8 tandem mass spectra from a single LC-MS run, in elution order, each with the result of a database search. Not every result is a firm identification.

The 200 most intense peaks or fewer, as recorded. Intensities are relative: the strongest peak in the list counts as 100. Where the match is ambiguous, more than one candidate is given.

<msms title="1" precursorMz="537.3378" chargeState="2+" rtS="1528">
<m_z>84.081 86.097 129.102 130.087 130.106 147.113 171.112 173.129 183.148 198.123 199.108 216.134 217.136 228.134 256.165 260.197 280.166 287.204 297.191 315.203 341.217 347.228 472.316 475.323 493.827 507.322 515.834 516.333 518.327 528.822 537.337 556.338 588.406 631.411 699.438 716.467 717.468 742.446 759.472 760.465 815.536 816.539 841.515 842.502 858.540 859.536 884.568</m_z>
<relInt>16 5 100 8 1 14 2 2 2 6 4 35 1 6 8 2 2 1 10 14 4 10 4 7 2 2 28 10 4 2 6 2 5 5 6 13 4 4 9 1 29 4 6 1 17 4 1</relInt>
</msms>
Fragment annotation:
mz,ion
147.11,y1+
260.20,y2+
347.23,y3+
518.33,y4+
631.41,y5+
759.47,y6+
858.54,y7+
216.13,b2+
315.20,b3+
129.10,y1-H2O+
130.09,y1-NH3+
742.45,y6-NH3+
841.52,y7-NH3+
198.12,b2-H2O+
199.11,b2-NH3+
297.19,b3-H2O+
287.20,a3+
528.82,p-NH3++
537.34,p++
228.13,int VQ
341.22,int VQI
84.08,K-NH3 immonium
86.10,L/I immonium
130.11,y1-H2O+ M+1
217.14,b2+ M+1
859.54,y7+ M+1
Possible identities: {"SKVQIK(carb)SIK": "90%"}
Monoisotopic mass: 1072.6604 Da
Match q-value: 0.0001

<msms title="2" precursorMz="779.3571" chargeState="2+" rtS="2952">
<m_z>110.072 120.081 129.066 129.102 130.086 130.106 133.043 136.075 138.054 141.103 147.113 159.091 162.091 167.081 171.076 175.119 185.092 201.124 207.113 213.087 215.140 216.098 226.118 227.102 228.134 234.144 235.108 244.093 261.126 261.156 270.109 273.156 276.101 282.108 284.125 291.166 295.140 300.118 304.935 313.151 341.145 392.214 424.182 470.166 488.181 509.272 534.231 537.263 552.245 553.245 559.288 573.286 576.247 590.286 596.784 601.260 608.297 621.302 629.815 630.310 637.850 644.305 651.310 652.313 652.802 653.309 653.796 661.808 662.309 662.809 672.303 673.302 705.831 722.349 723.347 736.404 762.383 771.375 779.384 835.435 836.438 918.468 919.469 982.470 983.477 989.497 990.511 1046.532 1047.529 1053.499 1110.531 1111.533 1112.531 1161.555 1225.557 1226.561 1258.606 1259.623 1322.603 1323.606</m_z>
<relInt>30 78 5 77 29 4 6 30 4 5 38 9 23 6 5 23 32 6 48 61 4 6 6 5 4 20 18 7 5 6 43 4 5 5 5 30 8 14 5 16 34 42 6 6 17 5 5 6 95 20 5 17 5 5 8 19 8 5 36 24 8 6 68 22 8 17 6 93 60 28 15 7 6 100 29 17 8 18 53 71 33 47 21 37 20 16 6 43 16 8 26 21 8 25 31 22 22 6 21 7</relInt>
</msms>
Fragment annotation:
mz,ion
147.11,y1+
234.14,y2+
291.17,y3+
392.21,y4+
552.25,y5+
651.31,y6+
722.35,y7+
835.44,y8+
982.47,y9+
1053.50,y10+
1110.53,y11+
1225.56,y12+
1322.60,y13+
661.81,y13++
235.11,b2+
129.10,y1-H2O+
130.09,y1-NH3+
273.16,y3-H2O+
534.23,y5-H2O+
918.47,y9-CH4SO+
1046.53,y11-CH4SO+
1161.56,y12-CH4SO+
1258.61,y13-CH4SO+
652.80,y13-H2O++
207.11,a2+
129.07,int GA
167.08,int SP-H2O
185.09,int SP
213.09,int PD
244.09,int DGA
261.13,int M(ox)L
270.11,int PDG
276.10,int GAM(ox)
282.11,int SPD-H2O
300.12,int SPD
341.15,int PDGA
488.18,int PDGAM(ox)
120.08,F immonium
133.04,C(cam) immonium
130.11,y1-H2O+ M+1
553.25,y5+ M+1
652.31,y6+ M+1
653.31,y13-H2O++ M+1
662.31,y13++ M+1
662.81,y13++ M+2
723.35,y7+ M+1
836.44,y8+ M+1
919.47,y9-CH4SO+ M+1
983.48,y9+ M+1
1047.53,y11-CH4SO+ M+1
1111.53,y11+ M+1
1112.53,y11+ M+2
1226.56,y12+ M+1
1323.61,y13+ M+1
Possible identities: {"FSPDGAM(ox)LAVC(cam)TGSK selected as M+1": "99%"}
Monoisotopic mass: 1555.7011 Da
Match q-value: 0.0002

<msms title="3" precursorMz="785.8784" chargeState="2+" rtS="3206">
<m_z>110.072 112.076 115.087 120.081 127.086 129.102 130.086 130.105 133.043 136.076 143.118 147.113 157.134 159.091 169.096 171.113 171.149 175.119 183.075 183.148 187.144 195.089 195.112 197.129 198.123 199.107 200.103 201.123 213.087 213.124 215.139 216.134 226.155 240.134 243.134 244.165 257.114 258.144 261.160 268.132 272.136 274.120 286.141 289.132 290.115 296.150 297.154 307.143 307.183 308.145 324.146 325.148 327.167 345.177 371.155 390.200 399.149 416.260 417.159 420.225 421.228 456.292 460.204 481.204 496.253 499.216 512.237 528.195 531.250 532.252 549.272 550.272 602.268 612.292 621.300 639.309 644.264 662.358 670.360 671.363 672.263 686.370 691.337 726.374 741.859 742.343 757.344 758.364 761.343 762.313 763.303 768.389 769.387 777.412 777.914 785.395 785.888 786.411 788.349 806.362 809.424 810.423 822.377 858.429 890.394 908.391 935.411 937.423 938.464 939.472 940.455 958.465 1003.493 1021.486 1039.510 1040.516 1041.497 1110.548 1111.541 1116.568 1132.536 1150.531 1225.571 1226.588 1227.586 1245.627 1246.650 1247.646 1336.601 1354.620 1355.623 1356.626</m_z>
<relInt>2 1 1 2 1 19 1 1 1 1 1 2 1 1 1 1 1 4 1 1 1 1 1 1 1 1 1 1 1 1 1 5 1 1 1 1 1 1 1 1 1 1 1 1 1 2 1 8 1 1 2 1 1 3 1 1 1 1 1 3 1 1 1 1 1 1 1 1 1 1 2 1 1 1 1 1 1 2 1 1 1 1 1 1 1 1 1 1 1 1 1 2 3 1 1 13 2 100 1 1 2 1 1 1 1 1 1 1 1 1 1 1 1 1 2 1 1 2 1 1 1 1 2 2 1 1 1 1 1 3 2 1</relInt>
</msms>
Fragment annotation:
mz,ion
147.11,y1+
307.14,y2+
420.23,y3+
549.27,y4+
662.36,y5+
809.42,y6+
938.46,y7+
1039.51,y8+
1110.55,y9+
1225.57,y10+
1354.62,y11+
741.86,y12++
216.13,b2+
345.18,b3+
460.20,b4+
531.25,b5+
761.34,b7+
908.39,b8+
1021.49,b9+
1150.53,b10+
129.10,y1-H2O+
130.09,y1-NH3+
289.13,y2-H2O+
290.12,y2-NH3+
1336.60,y11-H2O+
198.12,b2-H2O+
199.11,b2-NH3+
327.17,b3-H2O+
890.39,b8-H2O+
215.14,int LE-CO
240.13,int KE-H2O
243.13,int LE
258.14,int KE
261.16,int FL
274.12,int IC(cam)
390.20,int EFL
417.16,int EDAT
120.08,F immonium
133.04,C(cam) immonium
130.11,y1-H2O+ M+1
308.15,y2+ M+1
421.23,y3+ M+1
532.25,b5+ M+1
550.27,y4+ M+1
810.42,y6+ M+1
939.47,y7+ M+1
1040.52,y8+ M+1
1355.62,y11+ M+1
1356.63,y11+ M+2
Possible identities: {"SKEDATEFLEIC(cam)K selected as M+1": "99%"}
Monoisotopic mass: 1568.7392 Da
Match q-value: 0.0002

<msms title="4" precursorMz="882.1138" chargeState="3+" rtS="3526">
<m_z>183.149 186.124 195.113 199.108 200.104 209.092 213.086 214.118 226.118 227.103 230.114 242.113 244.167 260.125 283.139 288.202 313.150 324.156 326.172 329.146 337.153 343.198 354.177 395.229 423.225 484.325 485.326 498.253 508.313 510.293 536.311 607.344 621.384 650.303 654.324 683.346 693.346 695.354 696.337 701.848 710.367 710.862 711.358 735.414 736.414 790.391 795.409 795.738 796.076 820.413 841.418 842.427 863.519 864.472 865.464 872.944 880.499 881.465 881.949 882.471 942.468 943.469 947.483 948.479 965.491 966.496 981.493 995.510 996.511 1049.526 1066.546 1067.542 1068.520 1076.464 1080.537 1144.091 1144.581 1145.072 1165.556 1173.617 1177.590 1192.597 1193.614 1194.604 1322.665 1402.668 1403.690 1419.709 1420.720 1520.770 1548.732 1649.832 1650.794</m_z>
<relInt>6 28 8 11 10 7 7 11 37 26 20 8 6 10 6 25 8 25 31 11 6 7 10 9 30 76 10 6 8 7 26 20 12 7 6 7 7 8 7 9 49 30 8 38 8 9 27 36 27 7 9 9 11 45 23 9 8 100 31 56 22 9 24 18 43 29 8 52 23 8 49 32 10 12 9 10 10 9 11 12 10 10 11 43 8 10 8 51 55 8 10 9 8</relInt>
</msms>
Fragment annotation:
mz,ion
288.20,y2+
484.33,y4+
621.38,y5+
735.41,y6+
864.47,y7+
995.51,y8+
498.25,y8++
1066.55,y9+
1194.60,y10+
1322.67,y11+
1419.71,y12+
710.37,y12++
1520.77,y13+
1649.83,y14+
981.49,y17++
1144.09,y20++
1192.60,y21++
795.41,y21+++
260.13,b3+
1049.53,y9-NH3+
1177.59,y10-NH3+
1402.67,y12-NH3+
701.85,y12-NH3++
242.11,b3-H2O+
195.11,int PP
199.11,int TP
200.10,int AQ
209.09,int PE-H2O
226.12,int PQ
227.10,int PE
324.16,int PPE
326.17,int PEV
329.15,int AQE
354.18,int PQQ
423.23,int PPEV
510.29,int PEVIA
536.31,int PPEVI
607.34,int PPEVIA
485.33,y4+ M+1
710.86,y12++ M+1
711.36,y12++ M+2
736.41,y6+ M+1
795.74,y21+++ M+1
796.08,y21+++ M+2
996.51,y8+ M+1
1067.54,y9+ M+1
1420.72,y12+ M+1
Possible identities: {"SATPPEVIAQETPQQAMENHPVIR selected as M+1": "99%"}
Monoisotopic mass: 2642.3122 Da
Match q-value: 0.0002

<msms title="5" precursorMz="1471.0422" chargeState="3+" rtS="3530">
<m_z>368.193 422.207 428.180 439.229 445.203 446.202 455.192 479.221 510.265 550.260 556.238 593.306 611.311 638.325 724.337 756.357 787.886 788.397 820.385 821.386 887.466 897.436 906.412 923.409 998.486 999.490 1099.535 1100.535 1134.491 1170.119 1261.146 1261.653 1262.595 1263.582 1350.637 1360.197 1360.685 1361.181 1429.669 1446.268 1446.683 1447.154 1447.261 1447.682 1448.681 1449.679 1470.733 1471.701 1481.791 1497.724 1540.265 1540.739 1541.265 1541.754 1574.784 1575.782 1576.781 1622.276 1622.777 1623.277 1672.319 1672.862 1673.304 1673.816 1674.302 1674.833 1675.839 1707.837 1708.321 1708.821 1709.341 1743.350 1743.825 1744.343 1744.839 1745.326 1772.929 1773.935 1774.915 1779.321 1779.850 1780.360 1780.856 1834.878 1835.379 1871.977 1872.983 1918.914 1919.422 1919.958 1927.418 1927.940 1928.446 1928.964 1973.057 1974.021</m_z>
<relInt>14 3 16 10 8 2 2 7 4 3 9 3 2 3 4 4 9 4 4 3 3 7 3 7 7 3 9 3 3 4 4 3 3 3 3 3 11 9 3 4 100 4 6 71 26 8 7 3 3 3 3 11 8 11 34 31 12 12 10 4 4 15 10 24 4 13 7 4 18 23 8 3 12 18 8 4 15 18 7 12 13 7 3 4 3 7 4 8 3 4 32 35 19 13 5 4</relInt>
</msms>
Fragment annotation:
mz,ion
638.33,y5+
897.44,y8+
998.49,y9+
1099.54,y10+
550.26,y10++
1262.60,y11+
1446.68,y13+
1574.78,y14+
787.89,y14++
1673.82,y15+
1772.93,y16+
1871.98,y17+
1973.06,y18+
1261.15,y22++
1360.69,y24++
1540.74,y28++
1622.28,y29++
1708.32,y31++
1743.83,y32++
1779.32,y33++
1927.42,y36++
428.18,b3+
556.24,b4+
724.34,b6+
923.41,b8+
1429.67,y13-NH3+
1834.88,y34-NH3++
1918.91,y36-NH3++
906.41,b8-NH3+
368.19,int PAQA
439.23,int PAQAA
455.19,int YYQ
510.27,int PAQAAA
999.49,y9+ M+1
1100.54,y10+ M+1
1261.65,y22++ M+1
1361.18,y24++ M+1
1447.68,y13+ M+1
1448.68,y13+ M+2
1449.68,y13+ M+3
1575.78,y14+ M+1
1576.78,y14+ M+2
1622.78,y29++ M+1
1623.28,y29++ M+2
1674.83,y15+ M+1
1675.84,y15+ M+2
1708.82,y31++ M+1
1773.94,y16+ M+1
1835.38,y34-NH3++ M+1
1872.98,y17+ M+1
1919.42,y36-NH3++ M+1
Possible identities: {"TYYQPAQAAATYSTGDAQYQ(deam)QQTVVVKPSYTTGTTYTAQR selected as M+2": "25%", "TYYQPAQAAATYSTGDAQYQQ(deam)QTVVVKPSYTTGTTYTAQR selected as M+2": "25%", "TYYQPAQAAATYSTGDAQYQQQ(deam)TVVVKPSYTTGTTYTAQR selected as M+2": "25%", "TYYQPAQAAATYSTGDAQ(deam)YQQQTVVVKPSYTTGTTYTAQR selected as M+2": "10%", "something unlisted": "15%"}

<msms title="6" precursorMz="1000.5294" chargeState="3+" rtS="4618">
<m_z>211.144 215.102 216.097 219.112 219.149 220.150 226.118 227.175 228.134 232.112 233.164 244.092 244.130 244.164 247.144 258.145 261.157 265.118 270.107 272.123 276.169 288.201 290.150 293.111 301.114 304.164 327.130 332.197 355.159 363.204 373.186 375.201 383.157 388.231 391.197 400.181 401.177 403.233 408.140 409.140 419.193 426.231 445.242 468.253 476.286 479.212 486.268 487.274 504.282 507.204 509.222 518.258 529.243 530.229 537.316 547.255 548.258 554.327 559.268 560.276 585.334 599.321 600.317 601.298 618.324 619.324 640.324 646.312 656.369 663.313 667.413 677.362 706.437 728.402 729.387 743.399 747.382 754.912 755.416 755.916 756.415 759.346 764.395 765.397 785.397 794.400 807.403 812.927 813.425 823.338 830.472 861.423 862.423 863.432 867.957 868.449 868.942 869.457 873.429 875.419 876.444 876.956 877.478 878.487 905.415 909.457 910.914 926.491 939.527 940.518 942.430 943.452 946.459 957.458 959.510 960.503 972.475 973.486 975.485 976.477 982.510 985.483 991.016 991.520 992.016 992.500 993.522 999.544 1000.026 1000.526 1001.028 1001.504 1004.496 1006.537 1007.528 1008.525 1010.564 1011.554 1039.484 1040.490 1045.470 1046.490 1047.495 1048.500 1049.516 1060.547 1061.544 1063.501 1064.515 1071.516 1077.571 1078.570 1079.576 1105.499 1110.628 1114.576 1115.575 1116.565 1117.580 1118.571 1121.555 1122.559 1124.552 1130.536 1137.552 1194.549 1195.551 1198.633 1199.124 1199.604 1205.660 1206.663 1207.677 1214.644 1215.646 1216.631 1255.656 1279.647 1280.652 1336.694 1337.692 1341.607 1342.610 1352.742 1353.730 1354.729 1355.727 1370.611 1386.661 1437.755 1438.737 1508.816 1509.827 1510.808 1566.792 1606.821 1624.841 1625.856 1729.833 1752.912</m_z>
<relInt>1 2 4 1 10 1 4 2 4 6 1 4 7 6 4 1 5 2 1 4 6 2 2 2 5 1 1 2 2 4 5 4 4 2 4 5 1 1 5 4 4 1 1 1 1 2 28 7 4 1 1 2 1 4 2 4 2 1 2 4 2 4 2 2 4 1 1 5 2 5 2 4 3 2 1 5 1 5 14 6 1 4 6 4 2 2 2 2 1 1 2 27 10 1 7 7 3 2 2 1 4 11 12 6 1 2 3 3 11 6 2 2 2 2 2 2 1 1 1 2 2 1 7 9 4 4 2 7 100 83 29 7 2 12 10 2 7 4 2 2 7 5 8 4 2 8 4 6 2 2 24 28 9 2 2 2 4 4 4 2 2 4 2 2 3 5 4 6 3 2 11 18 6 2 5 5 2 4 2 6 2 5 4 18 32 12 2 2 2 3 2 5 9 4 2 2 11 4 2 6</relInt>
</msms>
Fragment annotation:
mz,ion
261.16,y3+
486.27,y5+
656.37,y7+
743.40,y8+
939.53,y10+
1010.56,y11+
1336.69,y15+
1437.76,y16+
1566.79,y17+
1729.83,y18+
1198.63,y24++
244.13,b3+
391.20,b4+
504.28,b5+
363.20,y8-H2O++
226.12,b3-H2O+
373.19,b4-H2O+
585.33,b6-H2O+
1011.55,b10-NH3+
476.29,a5+
487.27,y5+ M+1
1199.12,y24++ M+1
1337.69,y15+ M+1
Possible identities: {"TAAFLVPTLNKLYETGPGDAPVSGLPQGGK selected as M+1": "65%", "TAAFLVPTLN(deam)KLYETGPGDAPVSGLPQGGK": "25%"}
The 1 Da shift has two readings: isotope or deamidation.

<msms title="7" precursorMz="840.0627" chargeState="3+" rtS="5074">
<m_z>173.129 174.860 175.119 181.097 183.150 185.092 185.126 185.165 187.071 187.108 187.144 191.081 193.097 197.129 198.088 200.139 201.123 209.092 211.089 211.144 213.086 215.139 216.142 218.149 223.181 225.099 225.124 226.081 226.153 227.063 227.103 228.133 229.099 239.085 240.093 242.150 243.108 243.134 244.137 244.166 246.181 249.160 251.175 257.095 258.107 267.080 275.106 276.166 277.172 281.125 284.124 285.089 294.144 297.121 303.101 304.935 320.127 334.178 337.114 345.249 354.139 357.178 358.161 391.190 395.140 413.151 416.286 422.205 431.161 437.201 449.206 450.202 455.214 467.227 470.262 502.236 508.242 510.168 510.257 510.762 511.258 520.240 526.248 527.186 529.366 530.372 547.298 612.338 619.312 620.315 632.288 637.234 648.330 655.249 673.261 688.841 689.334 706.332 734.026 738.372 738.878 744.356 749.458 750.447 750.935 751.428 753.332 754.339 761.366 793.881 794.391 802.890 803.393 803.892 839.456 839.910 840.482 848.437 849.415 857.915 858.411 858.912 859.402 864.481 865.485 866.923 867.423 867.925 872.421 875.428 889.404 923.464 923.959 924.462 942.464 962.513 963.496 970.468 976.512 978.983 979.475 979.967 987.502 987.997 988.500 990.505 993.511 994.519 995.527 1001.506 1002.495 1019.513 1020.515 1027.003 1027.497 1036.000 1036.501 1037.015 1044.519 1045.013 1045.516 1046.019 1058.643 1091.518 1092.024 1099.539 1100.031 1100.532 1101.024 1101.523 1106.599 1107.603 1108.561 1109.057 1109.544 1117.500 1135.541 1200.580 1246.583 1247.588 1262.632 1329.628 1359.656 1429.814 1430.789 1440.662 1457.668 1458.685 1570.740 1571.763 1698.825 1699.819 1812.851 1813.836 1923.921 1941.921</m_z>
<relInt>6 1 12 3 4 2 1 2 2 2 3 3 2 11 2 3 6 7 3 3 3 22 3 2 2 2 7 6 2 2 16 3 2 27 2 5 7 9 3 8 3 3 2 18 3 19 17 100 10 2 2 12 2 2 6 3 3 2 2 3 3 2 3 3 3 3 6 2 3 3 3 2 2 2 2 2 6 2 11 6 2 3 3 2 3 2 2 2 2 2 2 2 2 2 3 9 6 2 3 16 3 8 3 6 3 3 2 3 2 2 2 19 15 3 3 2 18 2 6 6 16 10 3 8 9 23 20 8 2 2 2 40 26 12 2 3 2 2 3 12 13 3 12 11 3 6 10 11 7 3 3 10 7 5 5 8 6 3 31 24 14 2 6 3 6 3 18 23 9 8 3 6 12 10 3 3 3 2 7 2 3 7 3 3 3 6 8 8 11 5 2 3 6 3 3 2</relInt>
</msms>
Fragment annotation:
mz,ion
175.12,y1+
276.17,y2+
391.19,y3+
547.30,y4+
1019.51,y8+
510.26,y8++
632.29,y10++
688.84,y11++
738.37,y12++
802.89,y13++
866.92,y14++
923.46,y15++
987.50,y16++
1044.52,y17++
1108.56,y18++
303.10,b2+
431.16,b3+
673.26,b5+
889.40,y7-NH3+
1001.51,y8-H2O+
1002.50,y8-NH3+
1117.50,y9-NH3+
1359.66,y11-NH3+
793.88,y13-H2O++
857.92,y14-H2O++
858.41,y14-NH3++
978.98,y16-NH3++
1036.00,y17-NH3++
1099.54,y18-H2O++
1100.03,y18-NH3++
285.09,b2-H2O+
413.15,b3-H2O+
527.19,b4-H2O+
655.25,b5-H2O+
275.11,a2+
215.14,int LE-CO
225.12,int LE-H2O
242.15,int QL
243.11,int QN
243.13,int LE
258.11,int QE
357.18,int QEV
358.16,int LED
470.26,int LQEV
216.14,int LE-CO M+1
244.14,int LE M+1
277.17,y2+ M+1
510.76,y8++ M+1
738.88,y12++ M+1
803.39,y13++ M+1
803.89,y13++ M+2
858.91,y14-NH3++ M+1
867.42,y14++ M+1
867.93,y14++ M+2
923.96,y15++ M+1
924.46,y15++ M+2
988.00,y16++ M+1
988.50,y16++ M+2
1020.52,y8+ M+1
1036.50,y17-NH3++ M+1
1045.01,y17++ M+1
1045.52,y17++ M+2
1046.02,y17++ M+3
1100.53,y18-NH3++ M+1
1101.02,y18-NH3++ M+2
1101.52,y18-NH3++ M+3
1109.06,y18++ M+1
Possible identities: {"(ac)-EMQNQLQEVLEDLETERDTR": "80%", "something unlisted": "20%"}

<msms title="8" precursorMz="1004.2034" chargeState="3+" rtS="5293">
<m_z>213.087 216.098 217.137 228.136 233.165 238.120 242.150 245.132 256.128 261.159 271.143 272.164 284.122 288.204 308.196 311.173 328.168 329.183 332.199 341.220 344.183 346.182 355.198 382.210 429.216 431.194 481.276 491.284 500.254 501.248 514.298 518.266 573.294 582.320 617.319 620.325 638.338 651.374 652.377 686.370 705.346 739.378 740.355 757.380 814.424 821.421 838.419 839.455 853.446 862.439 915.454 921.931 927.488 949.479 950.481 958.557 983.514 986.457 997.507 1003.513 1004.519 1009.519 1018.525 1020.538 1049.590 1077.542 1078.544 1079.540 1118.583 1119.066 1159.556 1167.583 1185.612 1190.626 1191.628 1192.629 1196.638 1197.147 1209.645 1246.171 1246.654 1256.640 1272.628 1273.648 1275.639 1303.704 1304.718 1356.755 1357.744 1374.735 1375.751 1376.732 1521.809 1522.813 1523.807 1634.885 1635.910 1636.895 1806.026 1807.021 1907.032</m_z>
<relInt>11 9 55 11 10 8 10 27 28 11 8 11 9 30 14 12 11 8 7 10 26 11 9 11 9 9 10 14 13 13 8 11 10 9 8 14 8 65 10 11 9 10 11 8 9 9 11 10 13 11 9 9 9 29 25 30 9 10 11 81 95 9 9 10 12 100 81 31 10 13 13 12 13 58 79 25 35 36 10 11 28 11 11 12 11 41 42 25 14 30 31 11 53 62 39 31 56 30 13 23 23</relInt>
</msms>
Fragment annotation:
mz,ion
491.28,y4+
620.33,y5+
862.44,y7+
949.48,y8+
1020.54,y9+
1077.54,y10+
1190.63,y11+
1303.70,y12+
1374.74,y13+
1521.81,y14+
1634.89,y15+
1118.58,y21++
1196.64,y23++
1246.17,y24++
245.13,b2+
346.18,b3+
518.27,b5+
1356.76,y13-H2O+
328.17,b3-H2O+
429.22,b4-H2O+
500.25,b5-H2O+
217.14,a2+
216.10,int GAS
228.14,int AVG
242.15,int LGA
329.18,int TAVG
332.20,int IFA
950.48,y8+ M+1
1078.54,y10+ M+1
1079.54,y10+ M+2
1191.63,y11+ M+1
1192.63,y11+ M+2
1197.15,y23++ M+1
1304.72,y12+ M+1
1522.81,y14+ M+1
1523.81,y14+ M+2
Possible identities: {"MLTTAVGVN(deam)SQTGIIFALLGASLEESEKK selected as M+2": "70%", "MLTTAVGVNSQ(deam)TGIIFALLGASLEESEKK selected as M+2": "20%"}

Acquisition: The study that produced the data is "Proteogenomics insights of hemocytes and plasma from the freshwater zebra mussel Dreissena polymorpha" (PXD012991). Species: Dreissena polymorpha. Protease: trypsin. Analysis was carried out on Q Exactive.